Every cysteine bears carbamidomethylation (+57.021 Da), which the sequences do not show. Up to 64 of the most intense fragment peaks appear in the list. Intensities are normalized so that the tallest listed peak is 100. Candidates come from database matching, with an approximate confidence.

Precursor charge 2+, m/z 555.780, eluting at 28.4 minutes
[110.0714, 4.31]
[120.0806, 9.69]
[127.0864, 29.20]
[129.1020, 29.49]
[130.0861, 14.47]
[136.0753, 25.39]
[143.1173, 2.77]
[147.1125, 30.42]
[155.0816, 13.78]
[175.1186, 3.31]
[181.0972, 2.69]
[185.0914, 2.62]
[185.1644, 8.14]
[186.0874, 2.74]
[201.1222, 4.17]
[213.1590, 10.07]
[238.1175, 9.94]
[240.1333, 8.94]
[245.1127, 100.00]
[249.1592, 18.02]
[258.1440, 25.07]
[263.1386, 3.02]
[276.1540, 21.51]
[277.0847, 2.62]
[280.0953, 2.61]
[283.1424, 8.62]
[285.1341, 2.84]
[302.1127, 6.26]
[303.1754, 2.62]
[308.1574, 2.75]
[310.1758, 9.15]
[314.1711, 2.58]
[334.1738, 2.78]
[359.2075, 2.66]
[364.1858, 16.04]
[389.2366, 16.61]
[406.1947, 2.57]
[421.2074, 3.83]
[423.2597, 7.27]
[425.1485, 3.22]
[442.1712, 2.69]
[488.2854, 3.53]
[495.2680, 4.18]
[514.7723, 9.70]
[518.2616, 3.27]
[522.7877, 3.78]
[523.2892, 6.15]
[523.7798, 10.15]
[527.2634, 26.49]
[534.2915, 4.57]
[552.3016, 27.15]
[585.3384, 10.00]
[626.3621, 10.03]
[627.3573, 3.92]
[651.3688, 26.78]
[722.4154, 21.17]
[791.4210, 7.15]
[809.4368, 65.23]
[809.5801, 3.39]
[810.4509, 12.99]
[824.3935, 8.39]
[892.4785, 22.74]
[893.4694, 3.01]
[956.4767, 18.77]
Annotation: 127.09 = a2, 129.10 = y1-H2O, 130.09 = y1-NH3, 136.08 = Imm-Y, 147.11 = y1, 155.08 = b2, 238.12 = b3-CH4SO, 258.14 = y2-H2O, 263.14 = VY internal, 276.15 = y2, 302.11 = b3, 334.17 = AVY internal, 389.24 = y3, 406.19 = YIE internal, 421.21 = SAVY internal, 442.17 = b5-H2O, 495.27 = y9-CH4SO++, 518.26 = y9-H2O++, 523.78 = p-CH4SO++, 527.26 = y9++, 534.29 = y4-H2O, 552.30 = y4, 651.37 = y5, 722.42 = y6, 791.42 = y7-H2O, 809.44 = y7, 892.48 = y8-CH4SO, 956.48 = y8
Rank 1: GPM(+15.99)SAVYIEK
Est. probability: 0.99
Mods: oxidation on M3; Molecular formula: C49H79N11O16S; Cleavages seen: 9 of 9; Protein match: Thioredoxin domain-containing protein 11 (TXNDC11, Q6PKC3); Species: Homo sapiens; Precursor neutral mass: 1109.545 Da

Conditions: organism=Homo sapiens. The digesting enzyme was trypsin. The technique used to fragment the peptides was HCD.